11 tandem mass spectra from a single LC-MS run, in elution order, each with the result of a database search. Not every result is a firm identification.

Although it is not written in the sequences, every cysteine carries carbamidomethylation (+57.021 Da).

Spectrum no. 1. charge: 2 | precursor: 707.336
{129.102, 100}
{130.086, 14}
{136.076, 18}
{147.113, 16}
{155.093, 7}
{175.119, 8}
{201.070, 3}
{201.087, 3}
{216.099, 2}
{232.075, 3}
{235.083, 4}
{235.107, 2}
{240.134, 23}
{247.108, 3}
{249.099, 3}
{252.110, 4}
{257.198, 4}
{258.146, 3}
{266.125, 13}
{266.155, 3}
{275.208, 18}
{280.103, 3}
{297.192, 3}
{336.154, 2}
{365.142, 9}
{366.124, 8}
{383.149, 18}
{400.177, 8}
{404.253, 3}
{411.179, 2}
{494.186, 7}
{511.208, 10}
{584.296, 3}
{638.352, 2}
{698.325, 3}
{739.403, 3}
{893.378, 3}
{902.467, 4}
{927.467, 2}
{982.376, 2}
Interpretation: MNHQYTYAEKK selected as M+1
Reliability: confident, 99%
Modifications: none
Theoretical neutral mass: 1411.6554 Da
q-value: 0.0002
Marked peaks: 129.102 [y1-H2O]; 130.086 [y1-NH3]; 136.076 [imm(Y)]; 147.113 [y1]; 257.198 [y2-H2O]; 275.208 [y2]; 336.154 [int. TYA]; 365.142 [b3-H2O]; 366.124 [b3-NH3]; 383.149 [b3]; 404.253 [y3]; 494.186 [b4-NH3]; 511.208 [b4]; 584.296 [y9++]; 638.352 [y5]; 698.325 [p-NH3++]; 739.403 [y6]; 902.467 [y7]

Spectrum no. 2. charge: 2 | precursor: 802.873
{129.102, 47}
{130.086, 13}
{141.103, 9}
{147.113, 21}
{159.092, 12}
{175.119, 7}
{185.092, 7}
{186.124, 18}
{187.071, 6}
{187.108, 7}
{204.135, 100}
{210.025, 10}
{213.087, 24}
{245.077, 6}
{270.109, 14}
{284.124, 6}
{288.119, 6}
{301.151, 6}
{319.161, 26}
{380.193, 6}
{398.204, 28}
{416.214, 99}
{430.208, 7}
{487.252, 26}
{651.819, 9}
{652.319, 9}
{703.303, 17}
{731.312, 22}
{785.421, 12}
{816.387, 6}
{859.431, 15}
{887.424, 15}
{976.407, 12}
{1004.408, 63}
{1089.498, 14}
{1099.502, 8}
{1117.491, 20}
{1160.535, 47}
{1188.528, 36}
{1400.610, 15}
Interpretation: WDGRTDSGEIAPDGK selected as M+1
Reliability: confident, 99%
Modifications: none
Theoretical neutral mass: 1602.7274 Da
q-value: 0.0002
Marked peaks: 129.102 [y1-H2O]; 130.086 [y1-NH3]; 147.113 [y1]; 159.092 [imm(W)]; 185.092 [int. PD-CO]; 186.124 [y2-H2O]; 187.071 [int. GE]; 187.108 [y2-NH3]; 204.135 [y2]; 213.087 [int. PD]; 270.109 [int. PDG]; 284.124 [int. APD]; 301.151 [y3-H2O]; 319.161 [y3]; 398.204 [y4-H2O]; 416.214 [y4]; 430.208 [int. DGRT]; 487.252 [y5]; 651.819 [y13++]; 652.319 [y13++ M+1]; 731.312 [b6]; 976.407 [a9]; 1004.408 [b9]; 1089.498 [y11]; 1117.491 [b10]; 1160.535 [a11]; 1188.528 [b11]; 1400.610 [b13]

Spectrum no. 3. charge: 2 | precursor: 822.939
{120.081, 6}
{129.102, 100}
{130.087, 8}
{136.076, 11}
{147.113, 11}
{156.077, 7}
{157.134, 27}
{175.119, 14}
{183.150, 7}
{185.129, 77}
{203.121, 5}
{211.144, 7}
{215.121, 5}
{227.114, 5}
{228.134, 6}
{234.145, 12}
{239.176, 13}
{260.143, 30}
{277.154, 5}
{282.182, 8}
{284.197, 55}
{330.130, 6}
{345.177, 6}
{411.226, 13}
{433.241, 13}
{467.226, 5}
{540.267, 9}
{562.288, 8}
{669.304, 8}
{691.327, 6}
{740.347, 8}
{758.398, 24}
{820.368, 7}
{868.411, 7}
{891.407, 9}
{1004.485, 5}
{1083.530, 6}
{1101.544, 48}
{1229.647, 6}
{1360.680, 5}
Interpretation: ALVMKPLAEEEAQSK selected as M+1
Reliability: confident, 99%
Modifications: none
Theoretical neutral mass: 1642.8600 Da
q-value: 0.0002
Marked peaks: 129.102 [y1-H2O]; 130.087 [y1-NH3]; 147.113 [y1]; 157.134 [a2]; 183.150 [int. PL-CO]; 185.129 [b2]; 211.144 [int. PL]; 234.145 [y2]; 260.143 [int. MK]; 282.182 [int. PLA]; 284.197 [b3]; 330.130 [int. AEE]; 345.177 [y3-NH3]; 411.226 [int. PLAE]; 433.241 [y4]; 540.267 [int. PLAEE]; 562.288 [y5]; 691.327 [y6]; 820.368 [y7]; 891.407 [y8]; 1004.485 [y9]; 1083.530 [y10-H2O]; 1101.544 [y10]; 1229.647 [y11]; 1360.680 [y12]

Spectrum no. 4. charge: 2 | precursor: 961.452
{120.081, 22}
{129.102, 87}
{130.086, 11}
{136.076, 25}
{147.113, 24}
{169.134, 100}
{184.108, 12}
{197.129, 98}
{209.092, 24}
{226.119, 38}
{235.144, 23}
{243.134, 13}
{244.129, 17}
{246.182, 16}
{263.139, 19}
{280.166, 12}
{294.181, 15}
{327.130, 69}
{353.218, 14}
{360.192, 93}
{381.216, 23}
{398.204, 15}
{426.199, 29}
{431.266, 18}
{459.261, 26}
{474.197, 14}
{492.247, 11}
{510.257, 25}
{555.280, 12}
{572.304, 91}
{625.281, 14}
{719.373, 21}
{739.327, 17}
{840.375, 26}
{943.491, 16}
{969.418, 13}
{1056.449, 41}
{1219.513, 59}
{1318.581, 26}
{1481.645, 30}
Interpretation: DKPVYVYSETNDESFK selected as M+1
Reliability: confident, 99%
Modifications: none
Theoretical neutral mass: 1919.8789 Da
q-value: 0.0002
Marked peaks: 120.081 [imm(F)]; 129.102 [y1-H2O]; 130.086 [y1-NH3]; 136.076 [imm(Y)]; 147.113 [y1]; 226.119 [b2-H2O]; 244.129 [b2]; 294.181 [y2]; 360.192 [int. PVY]; 381.216 [y3]; 459.261 [int. PVYV]; 492.247 [y4-H2O]; 510.257 [y4]; 625.281 [y5]; 739.327 [y6]; 840.375 [y7]; 969.418 [y8]; 1056.449 [y9]; 1219.513 [y10]; 1318.581 [y11]; 1481.645 [y12]

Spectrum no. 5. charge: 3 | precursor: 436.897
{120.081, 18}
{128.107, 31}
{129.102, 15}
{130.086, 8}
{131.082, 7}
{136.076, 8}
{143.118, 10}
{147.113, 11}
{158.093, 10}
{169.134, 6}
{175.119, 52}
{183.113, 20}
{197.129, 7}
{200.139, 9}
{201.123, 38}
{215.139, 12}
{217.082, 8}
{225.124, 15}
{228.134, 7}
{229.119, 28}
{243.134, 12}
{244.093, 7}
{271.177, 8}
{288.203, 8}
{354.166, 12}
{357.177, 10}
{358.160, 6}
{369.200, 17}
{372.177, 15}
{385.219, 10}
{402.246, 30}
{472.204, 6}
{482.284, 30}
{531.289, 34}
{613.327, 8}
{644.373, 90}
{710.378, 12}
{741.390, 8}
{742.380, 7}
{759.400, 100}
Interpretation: (+42.01)-LSEINPMLGHR
Reliability: probable, 85%
Modifications: acetylation on the N-terminus
Theoretical neutral mass: 1307.6656 Da
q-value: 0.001
Marked peaks: 128.107 [a1]; 158.093 [y1-NH3]; 175.119 [y1]; 215.139 [a2]; 225.124 [b2-H2O]; 243.134 [b2]; 354.166 [b3-H2O]; 357.177 [int. EIN]; 369.200 [y3]; 372.177 [b3]; 482.284 [y4]; 613.327 [y5]; 710.378 [y6]

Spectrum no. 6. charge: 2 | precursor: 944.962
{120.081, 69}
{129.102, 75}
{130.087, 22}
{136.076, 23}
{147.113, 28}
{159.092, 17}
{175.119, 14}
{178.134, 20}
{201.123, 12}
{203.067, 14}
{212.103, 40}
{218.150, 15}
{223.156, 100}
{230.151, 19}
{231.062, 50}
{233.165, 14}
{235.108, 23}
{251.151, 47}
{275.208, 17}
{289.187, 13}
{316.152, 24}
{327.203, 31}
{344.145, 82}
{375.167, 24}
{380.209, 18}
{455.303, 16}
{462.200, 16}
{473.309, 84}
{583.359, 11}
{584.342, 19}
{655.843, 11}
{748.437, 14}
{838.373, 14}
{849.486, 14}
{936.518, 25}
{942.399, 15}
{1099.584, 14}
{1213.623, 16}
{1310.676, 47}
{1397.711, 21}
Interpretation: DDLFSPNYSTFQPTKK selected as M+1
Reliability: confident, 99%
Modifications: none
Theoretical neutral mass: 1886.9050 Da
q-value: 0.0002
Marked peaks: 120.081 [imm(F)]; 129.102 [y1-H2O]; 130.087 [y1-NH3]; 136.076 [imm(Y)]; 147.113 [y1]; 203.067 [a2]; 212.103 [int. PN]; 230.151 [int. TK]; 231.062 [b2]; 235.108 [int. FS]; 275.208 [y2]; 316.152 [a3]; 327.203 [int. PTK]; 344.145 [b3]; 375.167 [int. PNY]; 455.303 [y4-H2O]; 462.200 [int. SPNY]; 473.309 [y4]; 583.359 [y5-H2O]; 584.342 [y5-NH3]; 655.843 [y11++]; 748.437 [y6]; 849.486 [y7]; 936.518 [y8]; 1099.584 [y9]; 1213.623 [y10]; 1310.676 [y11]; 1397.711 [y12]

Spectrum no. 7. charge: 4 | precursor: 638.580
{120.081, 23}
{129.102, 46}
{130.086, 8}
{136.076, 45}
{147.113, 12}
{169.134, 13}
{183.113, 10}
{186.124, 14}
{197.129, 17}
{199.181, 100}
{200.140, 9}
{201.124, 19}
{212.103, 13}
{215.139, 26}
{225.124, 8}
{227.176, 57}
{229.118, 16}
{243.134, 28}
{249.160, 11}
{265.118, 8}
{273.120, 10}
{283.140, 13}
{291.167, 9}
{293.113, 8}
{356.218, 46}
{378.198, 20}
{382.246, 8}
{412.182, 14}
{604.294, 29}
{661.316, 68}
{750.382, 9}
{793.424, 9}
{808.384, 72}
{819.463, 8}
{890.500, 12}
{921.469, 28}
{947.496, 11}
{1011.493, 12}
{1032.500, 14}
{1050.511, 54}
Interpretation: GKPVPNAEIEVEYINFDVNM(+15.99)KK selected as M+1
Reliability: probable, 90%
Modifications: oxidation on M20
Theoretical neutral mass: 2549.2836 Da
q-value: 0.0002
Marked peaks: 120.081 [imm(F)]; 129.102 [y1-H2O]; 130.086 [y1-NH3]; 136.076 [imm(Y)]; 147.113 [y1]; 183.113 [b4-NH3++]; 186.124 [b2]; 382.246 [b4]; 750.382 [y6]; 793.424 [b8]; 947.496 [y8-CH4SO]; 1011.493 [y8]

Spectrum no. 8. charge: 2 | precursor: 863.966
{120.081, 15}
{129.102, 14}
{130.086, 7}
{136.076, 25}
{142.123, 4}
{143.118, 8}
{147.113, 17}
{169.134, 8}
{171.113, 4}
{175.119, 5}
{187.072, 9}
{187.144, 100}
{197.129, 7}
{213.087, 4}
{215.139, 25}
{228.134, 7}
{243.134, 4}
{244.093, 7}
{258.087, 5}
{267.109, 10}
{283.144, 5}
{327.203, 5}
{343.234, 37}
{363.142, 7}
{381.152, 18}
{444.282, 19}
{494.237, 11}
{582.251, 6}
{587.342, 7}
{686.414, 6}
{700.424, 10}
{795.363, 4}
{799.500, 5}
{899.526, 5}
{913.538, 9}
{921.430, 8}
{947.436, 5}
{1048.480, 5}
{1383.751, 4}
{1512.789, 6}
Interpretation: TIEGGENLNVIE(+14.02)TPVK
Reliability: probable, 90%
Modifications: methylation on E12
Theoretical neutral mass: 1725.9149 Da
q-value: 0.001
Marked peaks: 129.102 [y1-H2O]; 130.086 [y1-NH3]; 147.113 [y1]; 187.072 [int. EG]; 187.144 [a2]; 197.129 [b2-H2O]; 215.139 [b2]; 228.134 [int. NL]; 243.134 [int. IE]; 244.093 [int. EN]; 327.203 [int. LNV]; 343.234 [y3]; 444.282 [y4]; 587.342 [y5]; 700.424 [y6]; 799.500 [y7]; 913.538 [y8]; 1383.751 [y13]; 1512.789 [y14]

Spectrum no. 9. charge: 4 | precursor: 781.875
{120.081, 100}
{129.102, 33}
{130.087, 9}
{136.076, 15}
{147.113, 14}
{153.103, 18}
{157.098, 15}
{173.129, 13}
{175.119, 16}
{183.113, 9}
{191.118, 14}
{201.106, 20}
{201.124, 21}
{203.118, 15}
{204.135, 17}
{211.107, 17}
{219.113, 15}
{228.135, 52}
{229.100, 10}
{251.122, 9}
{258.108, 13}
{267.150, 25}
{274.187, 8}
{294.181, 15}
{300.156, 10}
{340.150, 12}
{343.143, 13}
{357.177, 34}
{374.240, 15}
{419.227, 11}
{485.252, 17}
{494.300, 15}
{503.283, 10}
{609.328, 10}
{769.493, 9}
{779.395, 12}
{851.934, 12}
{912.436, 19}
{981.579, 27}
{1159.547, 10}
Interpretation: VQEVAFMPMNASDGPHYGANVKFEEGLGK selected as M+2
Reliability: probable, 90%
Modifications: none
Theoretical neutral mass: 3121.4637 Da
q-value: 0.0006
Marked peaks: 120.081 [imm(F)]; 129.102 [y1-H2O]; 130.087 [y1-NH3]; 136.076 [imm(Y)]; 147.113 [y1]; 191.118 [int. AF-CO]; 201.106 [int. MP-CO]; 204.135 [y2]; 211.107 [b2-NH3]; 219.113 [int. AF]; 228.135 [b2]; 229.100 [int. MP]; 258.108 [int. QE]; 300.156 [int. EVA]; 340.150 [b3-NH3]; 343.143 [int. PMN]; 357.177 [b3]; 374.240 [y4]; 503.283 [y5]; 779.395 [y7]; 851.934 [y16++]; 1159.547 [y22++]

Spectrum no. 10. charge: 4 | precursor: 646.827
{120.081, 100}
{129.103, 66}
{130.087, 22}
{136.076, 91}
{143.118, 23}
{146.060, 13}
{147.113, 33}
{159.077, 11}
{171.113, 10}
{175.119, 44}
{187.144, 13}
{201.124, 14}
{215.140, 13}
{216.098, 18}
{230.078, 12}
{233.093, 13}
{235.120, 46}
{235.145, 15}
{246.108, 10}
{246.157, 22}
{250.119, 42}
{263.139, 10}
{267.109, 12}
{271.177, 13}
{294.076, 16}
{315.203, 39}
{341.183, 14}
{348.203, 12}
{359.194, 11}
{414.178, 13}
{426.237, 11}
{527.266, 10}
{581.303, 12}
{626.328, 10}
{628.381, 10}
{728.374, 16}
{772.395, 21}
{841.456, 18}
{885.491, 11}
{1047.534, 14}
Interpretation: N(+0.98)YPHIFVTGGLNDSQVLFHEPAK
Reliability: unlikely, 35%
Could also be: NYPHIFVTGGLN(+0.98)DSQVLFHEPAK - unlikely, 20%
Marked peaks (best match): 120.081 [imm(F)]; 129.103 [y1-H2O]; 130.087 [y1-NH3]; 136.076 [imm(Y)]; 147.113 [y1]; 201.124 [y2-NH3]; 216.098 [int. TGG]; 315.203 [y3]; 348.203 [int. PHI]; 414.178 [int. FHE]; 426.237 [y4-H2O]; 581.303 [y5]; 728.374 [y6]; 841.456 [y7]

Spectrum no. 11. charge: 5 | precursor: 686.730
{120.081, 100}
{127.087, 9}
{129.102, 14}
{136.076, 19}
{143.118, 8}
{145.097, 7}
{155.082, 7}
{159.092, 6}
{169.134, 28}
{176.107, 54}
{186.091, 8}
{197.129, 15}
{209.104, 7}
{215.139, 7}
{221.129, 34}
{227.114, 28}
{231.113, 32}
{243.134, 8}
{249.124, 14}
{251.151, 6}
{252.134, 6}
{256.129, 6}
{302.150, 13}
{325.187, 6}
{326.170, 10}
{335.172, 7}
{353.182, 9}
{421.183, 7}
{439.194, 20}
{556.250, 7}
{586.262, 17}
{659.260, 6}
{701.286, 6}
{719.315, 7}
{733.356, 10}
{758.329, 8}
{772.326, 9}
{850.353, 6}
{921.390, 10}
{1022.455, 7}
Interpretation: FTAMGFDHVYPPGTPVETTIKDLHADFPDHA selected as M+3
Reliability: possible, 60%
Marked peaks: 120.081 [imm(F)]; 127.087 [int. PG-CO]; 136.076 [imm(Y)]; 155.082 [int. PG]; 169.134 [int. PV-CO]; 197.129 [int. PV]; 209.104 [y2-H2O]; 215.139 [int. TI]; 221.129 [a2]; 227.114 [y2]; 231.113 [b2-H2O]; 249.124 [b2]; 251.151 [int. LH]; 252.134 [int. PPG]; 256.129 [int. PGT]; 302.150 [b3-H2O]; 326.170 [int. PVE]; 353.182 [int. PPGT]; 421.183 [y4-H2O]; 439.194 [y4]; 586.262 [y5]; 701.286 [y6]; 772.326 [y7]

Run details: Derived from Treponema denticola ATCC 35405. Sample details: strain: ATCC 35405. For digestion, trypsin was used. MS2 spectra: HCD, acquired on Q Exactive.